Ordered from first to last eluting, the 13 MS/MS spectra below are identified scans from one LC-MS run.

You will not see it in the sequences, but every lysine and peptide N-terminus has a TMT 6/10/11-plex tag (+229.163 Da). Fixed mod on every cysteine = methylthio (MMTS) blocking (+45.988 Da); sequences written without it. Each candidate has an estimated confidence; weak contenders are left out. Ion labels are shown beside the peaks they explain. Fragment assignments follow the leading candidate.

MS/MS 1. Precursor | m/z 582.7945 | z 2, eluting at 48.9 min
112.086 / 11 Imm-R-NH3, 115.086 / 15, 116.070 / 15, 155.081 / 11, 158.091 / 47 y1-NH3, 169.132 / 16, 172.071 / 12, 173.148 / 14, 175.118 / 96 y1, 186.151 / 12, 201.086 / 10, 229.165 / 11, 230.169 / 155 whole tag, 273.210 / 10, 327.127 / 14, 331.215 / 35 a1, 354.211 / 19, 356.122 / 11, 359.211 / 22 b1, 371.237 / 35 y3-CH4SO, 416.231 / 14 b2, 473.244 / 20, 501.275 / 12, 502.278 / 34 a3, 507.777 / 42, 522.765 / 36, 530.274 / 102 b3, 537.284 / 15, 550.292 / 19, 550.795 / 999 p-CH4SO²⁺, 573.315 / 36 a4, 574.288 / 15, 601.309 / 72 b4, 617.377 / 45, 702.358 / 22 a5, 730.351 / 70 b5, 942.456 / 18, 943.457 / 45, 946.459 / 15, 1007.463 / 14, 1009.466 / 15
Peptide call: EGNAEM(ox)IR, 99%
Intensity explained: 78% | Cleavages seen: 6 of 7 | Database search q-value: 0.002

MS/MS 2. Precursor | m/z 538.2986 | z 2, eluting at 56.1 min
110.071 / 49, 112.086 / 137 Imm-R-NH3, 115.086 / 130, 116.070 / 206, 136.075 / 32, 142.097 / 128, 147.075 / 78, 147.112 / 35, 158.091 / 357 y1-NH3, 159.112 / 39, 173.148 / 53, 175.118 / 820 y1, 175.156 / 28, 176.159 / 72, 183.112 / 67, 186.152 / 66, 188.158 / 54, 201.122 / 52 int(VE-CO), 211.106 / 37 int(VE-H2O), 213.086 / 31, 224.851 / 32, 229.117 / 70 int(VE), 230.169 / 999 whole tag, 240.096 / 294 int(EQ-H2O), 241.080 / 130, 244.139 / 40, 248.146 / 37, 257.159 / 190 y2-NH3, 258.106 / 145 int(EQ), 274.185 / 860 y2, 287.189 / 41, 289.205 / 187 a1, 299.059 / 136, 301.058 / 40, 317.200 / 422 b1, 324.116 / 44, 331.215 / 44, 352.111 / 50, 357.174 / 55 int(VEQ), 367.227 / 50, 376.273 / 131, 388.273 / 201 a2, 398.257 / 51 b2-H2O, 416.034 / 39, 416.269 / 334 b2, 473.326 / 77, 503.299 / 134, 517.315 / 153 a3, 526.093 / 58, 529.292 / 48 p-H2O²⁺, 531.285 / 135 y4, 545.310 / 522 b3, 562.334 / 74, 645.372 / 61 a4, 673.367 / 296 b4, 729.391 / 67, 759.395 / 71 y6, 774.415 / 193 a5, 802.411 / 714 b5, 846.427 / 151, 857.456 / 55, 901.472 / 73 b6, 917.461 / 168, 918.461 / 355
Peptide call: SVEQEVR, 99%
Intensity explained: 71% | Cleavages seen: 6 of 6 | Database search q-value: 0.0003

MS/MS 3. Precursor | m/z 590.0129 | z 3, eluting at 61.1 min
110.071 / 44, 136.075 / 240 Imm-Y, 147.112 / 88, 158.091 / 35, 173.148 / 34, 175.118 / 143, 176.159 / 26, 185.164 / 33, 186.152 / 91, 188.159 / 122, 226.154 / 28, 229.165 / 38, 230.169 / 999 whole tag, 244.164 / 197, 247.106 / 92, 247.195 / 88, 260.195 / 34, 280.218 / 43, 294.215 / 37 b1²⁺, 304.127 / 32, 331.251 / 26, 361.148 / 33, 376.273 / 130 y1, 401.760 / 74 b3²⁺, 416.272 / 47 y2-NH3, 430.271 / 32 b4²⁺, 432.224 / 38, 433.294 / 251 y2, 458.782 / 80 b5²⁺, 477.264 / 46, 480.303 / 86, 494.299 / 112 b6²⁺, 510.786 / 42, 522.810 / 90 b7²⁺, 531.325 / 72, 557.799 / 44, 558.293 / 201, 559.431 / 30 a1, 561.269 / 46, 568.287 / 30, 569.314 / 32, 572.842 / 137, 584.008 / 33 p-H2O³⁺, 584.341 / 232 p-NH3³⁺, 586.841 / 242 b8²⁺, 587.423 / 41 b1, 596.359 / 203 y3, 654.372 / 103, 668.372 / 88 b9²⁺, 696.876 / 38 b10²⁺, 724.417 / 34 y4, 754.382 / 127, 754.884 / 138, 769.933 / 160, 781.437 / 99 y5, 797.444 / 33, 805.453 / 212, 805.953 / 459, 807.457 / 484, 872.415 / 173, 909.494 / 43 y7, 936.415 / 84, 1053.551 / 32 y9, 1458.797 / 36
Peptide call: KQSGGAGQYGK, 99%
Intensity explained: 44% | Cleavages seen: 10 of 10 | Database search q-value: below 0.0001 | Protein: Elongation factor G, mitochondrial (Gfm1, Q07803) | Species: Rattus norvegicus

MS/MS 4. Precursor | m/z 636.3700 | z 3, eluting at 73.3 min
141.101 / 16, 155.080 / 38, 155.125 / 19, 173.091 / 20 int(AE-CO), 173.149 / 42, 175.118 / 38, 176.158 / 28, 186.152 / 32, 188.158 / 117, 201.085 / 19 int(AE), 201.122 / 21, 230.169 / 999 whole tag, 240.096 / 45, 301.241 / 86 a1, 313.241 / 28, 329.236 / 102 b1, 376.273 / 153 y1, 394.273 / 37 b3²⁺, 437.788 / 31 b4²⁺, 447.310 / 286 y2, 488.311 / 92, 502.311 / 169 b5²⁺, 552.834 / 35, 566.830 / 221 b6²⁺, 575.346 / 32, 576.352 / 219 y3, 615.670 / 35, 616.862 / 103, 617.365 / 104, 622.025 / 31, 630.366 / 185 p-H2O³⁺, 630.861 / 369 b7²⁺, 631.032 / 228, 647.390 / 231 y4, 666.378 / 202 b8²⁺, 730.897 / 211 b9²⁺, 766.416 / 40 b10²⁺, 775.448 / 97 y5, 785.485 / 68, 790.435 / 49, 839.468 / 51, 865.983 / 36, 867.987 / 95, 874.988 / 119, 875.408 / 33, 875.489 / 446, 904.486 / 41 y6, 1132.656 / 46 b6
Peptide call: VKTSEEQAEAK, 99%
Intensity explained: 66% | Cleavages seen: 9 of 10 | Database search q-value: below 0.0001

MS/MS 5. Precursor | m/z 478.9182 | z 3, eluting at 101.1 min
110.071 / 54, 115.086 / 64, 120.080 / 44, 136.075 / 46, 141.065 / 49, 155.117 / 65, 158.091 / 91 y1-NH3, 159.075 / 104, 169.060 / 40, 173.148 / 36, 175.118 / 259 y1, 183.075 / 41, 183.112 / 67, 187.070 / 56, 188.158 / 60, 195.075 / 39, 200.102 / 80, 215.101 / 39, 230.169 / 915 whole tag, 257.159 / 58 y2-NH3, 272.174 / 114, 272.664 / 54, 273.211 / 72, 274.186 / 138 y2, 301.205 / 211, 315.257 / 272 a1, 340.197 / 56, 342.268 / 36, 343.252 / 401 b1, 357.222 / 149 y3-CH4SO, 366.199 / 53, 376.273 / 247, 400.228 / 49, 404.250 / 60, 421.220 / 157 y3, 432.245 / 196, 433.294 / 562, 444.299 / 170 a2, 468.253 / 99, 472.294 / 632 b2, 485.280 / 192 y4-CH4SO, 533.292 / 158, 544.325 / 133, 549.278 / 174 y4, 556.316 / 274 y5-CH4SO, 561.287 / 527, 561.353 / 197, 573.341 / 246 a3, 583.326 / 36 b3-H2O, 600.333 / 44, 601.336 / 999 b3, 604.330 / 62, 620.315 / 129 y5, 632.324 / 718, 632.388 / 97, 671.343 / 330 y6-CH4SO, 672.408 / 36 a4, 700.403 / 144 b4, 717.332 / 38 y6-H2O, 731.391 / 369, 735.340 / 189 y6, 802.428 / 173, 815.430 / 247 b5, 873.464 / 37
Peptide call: IEEVDAQM(ox)VR, 99%
Intensity explained: 55% | Cleavages seen: 9 of 9 | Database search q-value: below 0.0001 | Protein: Cytochrome b-c1 complex subunit 1, mitochondrial (Uqcrc1, Q68FY0) | Species: Rattus norvegicus

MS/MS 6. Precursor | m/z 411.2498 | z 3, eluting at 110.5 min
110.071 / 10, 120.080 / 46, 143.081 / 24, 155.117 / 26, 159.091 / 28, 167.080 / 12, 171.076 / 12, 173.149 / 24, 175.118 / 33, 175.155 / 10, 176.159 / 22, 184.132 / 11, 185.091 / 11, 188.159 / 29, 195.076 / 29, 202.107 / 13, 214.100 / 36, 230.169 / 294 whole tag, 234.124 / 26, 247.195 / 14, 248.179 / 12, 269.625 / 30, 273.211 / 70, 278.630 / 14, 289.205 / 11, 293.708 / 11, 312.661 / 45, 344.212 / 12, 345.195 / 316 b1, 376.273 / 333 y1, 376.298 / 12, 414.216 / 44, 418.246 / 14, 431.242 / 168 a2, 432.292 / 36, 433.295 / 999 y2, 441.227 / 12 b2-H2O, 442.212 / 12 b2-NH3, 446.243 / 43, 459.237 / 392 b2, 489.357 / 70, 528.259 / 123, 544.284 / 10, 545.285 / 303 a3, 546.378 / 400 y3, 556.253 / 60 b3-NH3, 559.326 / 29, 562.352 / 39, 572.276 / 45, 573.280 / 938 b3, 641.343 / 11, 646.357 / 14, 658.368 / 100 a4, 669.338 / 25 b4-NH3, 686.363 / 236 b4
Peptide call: DNNLLGK, 99%
Intensity explained: 81% | Cleavages seen: 6 of 6 | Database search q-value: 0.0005

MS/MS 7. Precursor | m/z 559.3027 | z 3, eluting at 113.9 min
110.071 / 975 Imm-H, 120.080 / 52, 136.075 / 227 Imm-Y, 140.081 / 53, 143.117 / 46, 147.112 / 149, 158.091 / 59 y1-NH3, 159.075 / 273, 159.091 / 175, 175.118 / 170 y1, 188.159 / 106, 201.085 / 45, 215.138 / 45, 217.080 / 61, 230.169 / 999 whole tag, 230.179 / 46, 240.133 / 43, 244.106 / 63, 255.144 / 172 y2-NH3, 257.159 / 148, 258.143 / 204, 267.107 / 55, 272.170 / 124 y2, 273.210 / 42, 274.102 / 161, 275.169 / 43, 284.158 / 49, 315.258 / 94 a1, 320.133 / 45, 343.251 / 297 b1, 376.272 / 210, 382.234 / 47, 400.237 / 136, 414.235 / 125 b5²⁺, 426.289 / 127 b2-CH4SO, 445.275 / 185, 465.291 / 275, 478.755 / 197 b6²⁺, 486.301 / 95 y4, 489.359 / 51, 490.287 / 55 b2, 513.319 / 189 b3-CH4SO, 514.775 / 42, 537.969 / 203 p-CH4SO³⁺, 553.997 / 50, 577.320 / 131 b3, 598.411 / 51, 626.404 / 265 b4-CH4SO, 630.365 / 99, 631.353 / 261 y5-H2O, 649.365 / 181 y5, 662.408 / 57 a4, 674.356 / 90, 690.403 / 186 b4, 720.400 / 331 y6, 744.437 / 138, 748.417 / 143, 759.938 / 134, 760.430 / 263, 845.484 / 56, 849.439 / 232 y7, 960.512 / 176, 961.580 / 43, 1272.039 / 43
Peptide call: LM(ox)SLHEAYITPR, 99%
Intensity explained: 58% | Cleavages seen: 10 of 11 | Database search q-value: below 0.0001

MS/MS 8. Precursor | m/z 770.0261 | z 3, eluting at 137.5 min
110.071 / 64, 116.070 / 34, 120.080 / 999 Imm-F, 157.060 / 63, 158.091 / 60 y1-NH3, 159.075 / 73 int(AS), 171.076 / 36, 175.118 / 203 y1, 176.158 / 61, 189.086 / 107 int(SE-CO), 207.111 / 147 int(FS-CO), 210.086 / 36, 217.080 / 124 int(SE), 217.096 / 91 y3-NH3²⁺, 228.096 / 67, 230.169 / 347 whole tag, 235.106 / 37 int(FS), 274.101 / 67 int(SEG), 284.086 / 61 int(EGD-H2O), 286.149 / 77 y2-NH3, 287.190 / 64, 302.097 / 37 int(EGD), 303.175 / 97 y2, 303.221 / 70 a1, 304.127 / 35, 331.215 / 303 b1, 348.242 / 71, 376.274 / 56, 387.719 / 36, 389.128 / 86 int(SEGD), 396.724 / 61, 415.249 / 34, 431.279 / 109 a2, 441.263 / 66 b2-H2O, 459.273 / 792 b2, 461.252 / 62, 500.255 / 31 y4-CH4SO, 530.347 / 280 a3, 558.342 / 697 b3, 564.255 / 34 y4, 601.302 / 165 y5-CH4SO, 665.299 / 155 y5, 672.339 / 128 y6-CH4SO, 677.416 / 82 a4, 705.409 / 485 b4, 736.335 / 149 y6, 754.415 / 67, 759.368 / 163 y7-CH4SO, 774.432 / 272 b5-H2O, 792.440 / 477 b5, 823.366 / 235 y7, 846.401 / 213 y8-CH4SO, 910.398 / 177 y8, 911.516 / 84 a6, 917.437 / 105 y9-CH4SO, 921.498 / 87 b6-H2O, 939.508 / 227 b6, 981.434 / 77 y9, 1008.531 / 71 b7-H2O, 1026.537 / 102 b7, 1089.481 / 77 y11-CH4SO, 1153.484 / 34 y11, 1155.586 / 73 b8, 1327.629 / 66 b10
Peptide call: TQVFSFSEGDASSATNM(ox)QR, 99%
Intensity explained: 91% | Cleavages seen: 16 of 18 | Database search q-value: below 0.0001 | Protein: FAST kinase domain-containing protein 2, mitochondrial (Fastkd2, Q5M7V7) | Species: Rattus norvegicus

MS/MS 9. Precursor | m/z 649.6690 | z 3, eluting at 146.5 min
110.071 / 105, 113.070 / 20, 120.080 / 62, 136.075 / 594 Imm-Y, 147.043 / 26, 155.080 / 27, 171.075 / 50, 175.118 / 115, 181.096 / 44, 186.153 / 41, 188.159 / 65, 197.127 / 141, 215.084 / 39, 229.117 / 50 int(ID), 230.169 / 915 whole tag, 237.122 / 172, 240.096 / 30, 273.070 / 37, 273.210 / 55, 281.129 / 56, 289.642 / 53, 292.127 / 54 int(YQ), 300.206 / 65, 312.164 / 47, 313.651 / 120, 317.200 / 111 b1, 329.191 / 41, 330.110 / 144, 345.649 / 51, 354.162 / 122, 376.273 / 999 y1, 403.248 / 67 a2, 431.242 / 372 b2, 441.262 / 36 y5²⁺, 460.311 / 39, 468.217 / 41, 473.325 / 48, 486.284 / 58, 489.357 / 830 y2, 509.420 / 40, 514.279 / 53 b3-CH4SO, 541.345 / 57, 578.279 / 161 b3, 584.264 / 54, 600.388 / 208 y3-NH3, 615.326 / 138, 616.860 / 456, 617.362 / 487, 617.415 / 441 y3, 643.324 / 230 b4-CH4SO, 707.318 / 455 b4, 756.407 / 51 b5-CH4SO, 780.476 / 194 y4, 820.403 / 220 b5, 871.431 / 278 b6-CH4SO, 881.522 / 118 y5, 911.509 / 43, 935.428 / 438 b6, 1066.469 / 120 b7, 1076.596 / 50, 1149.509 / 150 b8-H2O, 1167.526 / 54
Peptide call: SNM(ox)EIDMTYQLK, 99%
Intensity explained: 68% | Cleavages seen: 11 of 11 | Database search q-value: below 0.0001

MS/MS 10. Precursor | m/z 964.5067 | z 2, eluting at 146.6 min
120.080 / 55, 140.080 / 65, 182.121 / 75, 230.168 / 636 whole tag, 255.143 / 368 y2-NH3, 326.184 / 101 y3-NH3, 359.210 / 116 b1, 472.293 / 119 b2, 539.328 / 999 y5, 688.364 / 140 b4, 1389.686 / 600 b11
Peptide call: ELSEITTAEADPVAPR, 90%
Intensity explained: 94% | Cleavages seen: 4 of 15 | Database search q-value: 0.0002 | Protein: Hamartin (Tsc1, Q9Z136) | Species: Rattus norvegicus

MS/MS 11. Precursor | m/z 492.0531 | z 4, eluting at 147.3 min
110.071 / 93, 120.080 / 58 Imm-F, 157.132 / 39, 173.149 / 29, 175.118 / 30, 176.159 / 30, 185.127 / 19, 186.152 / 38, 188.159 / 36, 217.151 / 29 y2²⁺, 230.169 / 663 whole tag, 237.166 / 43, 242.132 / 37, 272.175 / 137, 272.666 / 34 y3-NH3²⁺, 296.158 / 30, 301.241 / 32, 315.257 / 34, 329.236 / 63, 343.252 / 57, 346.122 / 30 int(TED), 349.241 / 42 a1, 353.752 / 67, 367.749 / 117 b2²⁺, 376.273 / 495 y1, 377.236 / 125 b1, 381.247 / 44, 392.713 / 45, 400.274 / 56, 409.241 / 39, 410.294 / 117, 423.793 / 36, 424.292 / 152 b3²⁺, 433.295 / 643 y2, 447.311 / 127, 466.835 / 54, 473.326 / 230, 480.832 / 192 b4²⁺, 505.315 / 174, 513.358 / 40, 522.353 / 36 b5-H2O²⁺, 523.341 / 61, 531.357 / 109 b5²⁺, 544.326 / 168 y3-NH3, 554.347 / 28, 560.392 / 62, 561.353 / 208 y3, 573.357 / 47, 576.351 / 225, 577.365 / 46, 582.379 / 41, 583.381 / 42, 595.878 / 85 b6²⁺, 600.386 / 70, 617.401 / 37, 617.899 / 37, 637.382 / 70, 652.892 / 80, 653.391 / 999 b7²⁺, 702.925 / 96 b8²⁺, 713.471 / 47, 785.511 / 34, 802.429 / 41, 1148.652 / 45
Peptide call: FKLITEDVQGK, 99%
Intensity explained: 61% | Cleavages seen: 10 of 10 | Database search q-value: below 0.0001

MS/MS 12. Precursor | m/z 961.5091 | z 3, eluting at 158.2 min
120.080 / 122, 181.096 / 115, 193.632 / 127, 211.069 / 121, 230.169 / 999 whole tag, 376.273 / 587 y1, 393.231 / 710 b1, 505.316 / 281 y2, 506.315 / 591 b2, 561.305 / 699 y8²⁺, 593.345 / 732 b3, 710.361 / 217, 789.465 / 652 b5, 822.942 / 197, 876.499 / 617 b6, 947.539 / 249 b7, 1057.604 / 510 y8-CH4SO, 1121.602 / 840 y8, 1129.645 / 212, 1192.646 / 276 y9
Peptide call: YLSPVSAEGTQGGTIAPM(ox)TGTIEK, 90%
Intensity explained: 87% | Cleavages seen: 10 of 23 | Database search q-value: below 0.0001 | Protein: Methylcrotonoyl-CoA carboxylase subunit alpha, mitochondrial (Mccc1, Q5I0C3) | Species: Rattus norvegicus

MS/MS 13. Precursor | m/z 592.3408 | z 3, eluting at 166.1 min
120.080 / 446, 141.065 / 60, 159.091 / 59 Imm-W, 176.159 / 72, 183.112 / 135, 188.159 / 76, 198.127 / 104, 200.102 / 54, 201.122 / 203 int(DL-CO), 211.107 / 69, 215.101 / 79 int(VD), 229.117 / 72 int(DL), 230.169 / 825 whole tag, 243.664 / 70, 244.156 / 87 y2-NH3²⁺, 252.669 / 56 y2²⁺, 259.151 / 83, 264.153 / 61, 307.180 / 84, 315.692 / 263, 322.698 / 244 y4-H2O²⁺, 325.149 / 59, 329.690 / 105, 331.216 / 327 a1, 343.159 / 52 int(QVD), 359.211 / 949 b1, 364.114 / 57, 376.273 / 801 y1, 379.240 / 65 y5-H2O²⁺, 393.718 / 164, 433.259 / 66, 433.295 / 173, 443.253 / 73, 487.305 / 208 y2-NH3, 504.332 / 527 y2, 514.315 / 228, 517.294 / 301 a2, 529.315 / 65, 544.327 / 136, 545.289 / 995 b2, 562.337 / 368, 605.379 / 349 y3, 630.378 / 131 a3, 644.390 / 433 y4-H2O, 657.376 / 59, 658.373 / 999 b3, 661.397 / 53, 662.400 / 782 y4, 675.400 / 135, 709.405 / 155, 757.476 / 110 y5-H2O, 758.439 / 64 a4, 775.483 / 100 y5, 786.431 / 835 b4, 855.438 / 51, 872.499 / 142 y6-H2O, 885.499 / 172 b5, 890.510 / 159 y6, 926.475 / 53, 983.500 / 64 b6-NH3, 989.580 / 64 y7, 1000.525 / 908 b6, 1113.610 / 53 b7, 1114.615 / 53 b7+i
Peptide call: EWLQVDLGTQK, 99%
Intensity explained: 76% | Cleavages seen: 10 of 10 | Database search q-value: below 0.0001 | Protein: Lactadherin (Mfge8, P70490) | Species: Rattus norvegicus

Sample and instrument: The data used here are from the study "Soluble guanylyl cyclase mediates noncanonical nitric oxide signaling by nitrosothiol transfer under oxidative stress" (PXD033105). The study covers Mus musculus and Rattus norvegicus. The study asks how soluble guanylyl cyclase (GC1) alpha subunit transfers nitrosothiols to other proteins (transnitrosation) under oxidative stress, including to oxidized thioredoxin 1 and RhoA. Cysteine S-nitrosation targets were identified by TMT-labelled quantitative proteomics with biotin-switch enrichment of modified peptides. Enzymatic digestion was performed using trypsin. Recorded on Q Exactive HF.